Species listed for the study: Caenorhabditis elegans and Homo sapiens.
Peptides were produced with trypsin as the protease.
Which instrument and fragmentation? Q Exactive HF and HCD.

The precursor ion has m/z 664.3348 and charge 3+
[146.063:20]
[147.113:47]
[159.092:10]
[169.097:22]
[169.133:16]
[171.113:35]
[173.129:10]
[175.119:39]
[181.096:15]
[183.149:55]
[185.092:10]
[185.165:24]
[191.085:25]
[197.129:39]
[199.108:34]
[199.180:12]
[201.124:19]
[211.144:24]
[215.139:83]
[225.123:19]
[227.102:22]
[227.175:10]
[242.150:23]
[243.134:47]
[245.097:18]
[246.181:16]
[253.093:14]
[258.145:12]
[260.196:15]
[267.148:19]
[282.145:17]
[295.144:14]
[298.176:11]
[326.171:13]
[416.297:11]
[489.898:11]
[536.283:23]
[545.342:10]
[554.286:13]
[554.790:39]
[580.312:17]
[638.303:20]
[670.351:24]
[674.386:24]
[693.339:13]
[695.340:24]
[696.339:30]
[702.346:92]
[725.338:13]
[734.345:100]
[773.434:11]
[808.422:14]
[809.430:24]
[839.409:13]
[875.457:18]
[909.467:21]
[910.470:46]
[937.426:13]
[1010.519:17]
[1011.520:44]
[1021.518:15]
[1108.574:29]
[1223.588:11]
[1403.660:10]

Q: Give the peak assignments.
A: 147.113 = y1, 416.297 = y3, 545.342 = y4, 674.386 = y5, 1021.518 = y8, 1223.588 = y10, 734.345 = y12++, 839.409 = y14++, 243.134 = b2, 702.346 = y12-CH4SO++, 725.338 = y12-H2O++, 225.123 = b2-H2O, 215.139 = a2

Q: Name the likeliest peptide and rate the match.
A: ELAPLPM[Oxidation]SDM[Oxidation]TVEELRK [0.98]

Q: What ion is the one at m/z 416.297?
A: The ion y3 accounts for m/z 416.297: the last 3 residues (LRK), charge 1+.

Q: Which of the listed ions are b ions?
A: b2.

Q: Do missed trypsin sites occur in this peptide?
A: Total missed: 1 (after R16).

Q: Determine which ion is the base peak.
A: m/z 734.345 is assigned as y12++, that is, the last 12 residues (PMSDMTVEELRK), charge 2+.